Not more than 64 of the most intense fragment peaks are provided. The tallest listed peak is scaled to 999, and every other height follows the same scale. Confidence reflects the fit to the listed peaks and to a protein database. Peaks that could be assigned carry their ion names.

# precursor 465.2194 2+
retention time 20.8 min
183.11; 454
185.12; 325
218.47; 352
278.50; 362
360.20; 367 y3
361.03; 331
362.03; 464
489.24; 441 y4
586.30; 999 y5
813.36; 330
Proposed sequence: EVDPEGQR
How sure: very likely
Precursor mass error: -0.8 ppm | Share of listed intensity explained: 41% | Bond coverage: 3 of 7

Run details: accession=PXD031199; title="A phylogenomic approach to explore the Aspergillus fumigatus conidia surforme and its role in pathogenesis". Sample details: material: conidial surface peptides (trypsin shaving); medium: potato dextrose agar. Proteins were subjected to digestion with trypsin. The peptides were measured on Q Exactive HF.